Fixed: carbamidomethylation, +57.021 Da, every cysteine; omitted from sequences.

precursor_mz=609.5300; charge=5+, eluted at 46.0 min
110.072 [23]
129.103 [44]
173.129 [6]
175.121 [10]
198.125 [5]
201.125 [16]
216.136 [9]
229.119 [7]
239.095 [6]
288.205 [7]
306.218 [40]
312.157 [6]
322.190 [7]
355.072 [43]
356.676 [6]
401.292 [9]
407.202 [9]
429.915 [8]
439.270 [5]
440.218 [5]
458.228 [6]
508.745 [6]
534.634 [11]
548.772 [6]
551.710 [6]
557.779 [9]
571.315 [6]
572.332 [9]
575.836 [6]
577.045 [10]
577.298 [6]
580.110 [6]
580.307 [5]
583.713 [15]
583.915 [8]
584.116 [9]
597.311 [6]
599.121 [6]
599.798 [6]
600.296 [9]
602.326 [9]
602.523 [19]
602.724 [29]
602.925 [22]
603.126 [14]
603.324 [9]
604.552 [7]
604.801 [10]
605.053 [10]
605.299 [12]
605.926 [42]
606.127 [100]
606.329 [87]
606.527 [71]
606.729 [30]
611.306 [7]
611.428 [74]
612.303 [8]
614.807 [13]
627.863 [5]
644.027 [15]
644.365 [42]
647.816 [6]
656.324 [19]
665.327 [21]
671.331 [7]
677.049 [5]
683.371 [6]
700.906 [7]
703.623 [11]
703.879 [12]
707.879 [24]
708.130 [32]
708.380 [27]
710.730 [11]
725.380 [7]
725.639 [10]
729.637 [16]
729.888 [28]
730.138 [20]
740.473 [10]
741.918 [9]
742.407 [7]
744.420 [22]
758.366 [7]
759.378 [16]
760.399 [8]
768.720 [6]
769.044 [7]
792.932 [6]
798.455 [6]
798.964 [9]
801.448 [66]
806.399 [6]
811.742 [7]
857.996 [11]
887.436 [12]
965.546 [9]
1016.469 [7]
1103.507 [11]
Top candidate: KSPFN(deam)HTTTVNTINSIHSSVHEPLLIR
Match confidence: 98%
Modified residues: deamidation on N5; Calculated mass: 3042.5887 Da; Error: +8.2 ppm; Matched intensity: 55%; Bonds covered: 19 of 26; Source protein: Leucine-rich repeat-containing protein 4C (LRRC4C, Q9HCJ2); Residues: 602-628; Species: Homo sapiens; Neutral mass: 3042.614 Da; Residues the ladder does not order: K1-S2, P3-H6, S18-V20, P23-L24
Ion assignments: {"y1": 175.121, "y2": 288.205, "y3": 401.292, "y5": 611.428, "y5 2+": 306.218, "y6": 740.473, "y7 2+": 439.270, "y10 2+": 575.836, "y11 2+": 644.365, "y11 3+": 429.915, "y12 2+": 700.906, "y13 2+": 744.420, "y14 2+": 801.448, "y14 3+": 534.634, "y15 2+": 857.996, "y15 3+": 572.332, "y17 2+": 965.546, "y17 3+": 644.027, "y18 3+": 677.049, "y19 3+": 710.730, "b2": 216.136, "b6 2+": 356.676, "b7 2+": 407.202, "b10 2+": 557.779, "b11 2+": 614.807, "b12 2+": 665.327, "b21 3+": 768.720, "b22 3+": 811.742, "y14-NH3 2+": 792.932, "b2-H2O": 198.125, "b10-H2O 2+": 548.772, "b12-H2O 2+": 656.324, "p-H2O 5+": 605.926, "p-NH3 5+": 606.127, "int TV-CO": 173.129, "int TV": 201.125, "imm. H": 110.072, "p-NH3 5+ isotope": 606.329, "p-NH3 5+ 2nd isotope": 606.527, "p-NH3 5+ 3rd isotope": 606.729}

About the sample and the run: The origin of the sample is Homo sapiens. MS/MS fragmentation: HCD.